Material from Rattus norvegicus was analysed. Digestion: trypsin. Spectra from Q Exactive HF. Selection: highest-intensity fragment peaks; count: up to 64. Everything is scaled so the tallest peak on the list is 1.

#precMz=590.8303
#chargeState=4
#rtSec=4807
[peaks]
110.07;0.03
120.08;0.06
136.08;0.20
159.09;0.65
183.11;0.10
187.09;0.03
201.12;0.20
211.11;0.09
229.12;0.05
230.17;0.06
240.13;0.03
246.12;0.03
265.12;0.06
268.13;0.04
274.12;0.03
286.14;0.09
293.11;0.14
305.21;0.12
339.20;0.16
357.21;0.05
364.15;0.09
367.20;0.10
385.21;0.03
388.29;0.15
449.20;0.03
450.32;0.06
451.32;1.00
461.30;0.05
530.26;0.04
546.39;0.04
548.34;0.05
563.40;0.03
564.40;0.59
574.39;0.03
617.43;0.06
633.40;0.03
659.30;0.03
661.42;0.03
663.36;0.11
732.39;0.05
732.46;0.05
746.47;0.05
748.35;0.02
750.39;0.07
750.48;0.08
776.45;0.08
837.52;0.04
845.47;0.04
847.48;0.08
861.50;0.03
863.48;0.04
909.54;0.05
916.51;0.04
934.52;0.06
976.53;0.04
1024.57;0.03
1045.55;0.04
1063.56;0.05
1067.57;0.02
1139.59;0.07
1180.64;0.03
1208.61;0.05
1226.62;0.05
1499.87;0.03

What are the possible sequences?
1. EVGVYEALK[TMTpro]DDSWLK[TMTpro] (99%)

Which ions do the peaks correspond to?
imm(Y)	136.08
imm(W)	159.09
a2	201.12
b2-18	211.11
b2	229.12
int SW-28	246.12
int YE-28	265.12
b3-18	268.13
int SW	274.12
b3	286.14
int YE	293.11
tag ion	305.21
a4	357.21
int YEA	364.15
b4-18	367.20
b4	385.21
int GVYE	449.20
y1	451.32
b5-18	530.26
y2-18	546.39
int K[TMTpro]D	548.34
y2	564.40
int ALK[TMTpro]	617.43
b6-18	659.30
int LK[TMTpro]D	661.42
int K[TMTpro]DD	663.36
int ALK[TMTpro]D	732.46
int EALK[TMTpro]	746.47
b7	748.35
int K[TMTpro]DDS	750.39
y3	750.48
int LK[TMTpro]DD	776.45
y4	837.52
y6	1067.57
y7	1499.87